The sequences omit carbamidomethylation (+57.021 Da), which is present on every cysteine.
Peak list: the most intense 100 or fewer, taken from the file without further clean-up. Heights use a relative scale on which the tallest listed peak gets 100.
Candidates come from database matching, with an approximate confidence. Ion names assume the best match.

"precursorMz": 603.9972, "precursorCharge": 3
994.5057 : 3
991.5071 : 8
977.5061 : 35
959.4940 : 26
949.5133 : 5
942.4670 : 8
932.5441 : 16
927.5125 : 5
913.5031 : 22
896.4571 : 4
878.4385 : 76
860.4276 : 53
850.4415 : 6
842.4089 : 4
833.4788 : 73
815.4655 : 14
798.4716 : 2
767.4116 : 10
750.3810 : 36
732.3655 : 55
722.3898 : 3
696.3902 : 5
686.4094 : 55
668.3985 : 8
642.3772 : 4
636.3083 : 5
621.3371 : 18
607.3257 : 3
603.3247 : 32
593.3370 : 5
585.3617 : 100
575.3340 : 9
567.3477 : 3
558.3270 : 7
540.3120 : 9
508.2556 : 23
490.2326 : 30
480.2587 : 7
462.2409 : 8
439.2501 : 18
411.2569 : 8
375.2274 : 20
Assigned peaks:
  375.2274 y3
  585.3617 y5
  686.4094 y6
  833.4788 y7
  932.5441 y8
  508.2556 b4
  621.3371 b5
  750.3810 b6
  878.4385 b7
  977.5061 b8
  567.3477 y5-H2O
  668.3985 y6-H2O
  815.4655 y7-H2O
  732.3655 b6-H2O
  860.4276 b7-H2O
  959.4940 b8-H2O
  480.2587 a4
  722.3898 a6
  850.4415 a7
  949.5133 a8
Best match: ELQHIEQVFTPLVEK
Estimated probability: 99%
Modifications: none
Molecular formula: C83H132N20O25
Theoretical neutral mass: 1808.9672 Da
Mass error: +1.4 ppm
Explained intensity: 75%
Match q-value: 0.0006
Residues whose order the peaks leave open: E1-H4, P11-L12, V13-K15

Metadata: The sample originates from Arabidopsis thaliana. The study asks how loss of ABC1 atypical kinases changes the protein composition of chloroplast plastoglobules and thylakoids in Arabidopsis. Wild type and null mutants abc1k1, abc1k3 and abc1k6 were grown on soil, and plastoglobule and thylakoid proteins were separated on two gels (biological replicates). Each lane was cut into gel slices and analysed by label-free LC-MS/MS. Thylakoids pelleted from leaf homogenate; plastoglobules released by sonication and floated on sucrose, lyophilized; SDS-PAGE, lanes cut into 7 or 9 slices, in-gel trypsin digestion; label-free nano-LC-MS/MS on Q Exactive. Recorded for this sample: strain: Col-0; time: 2.5 weeks growth; medium: soil, 16 hour photoperiod. The proteins were cleaved with trypsin. For these measurements the instrument was Q Exactive.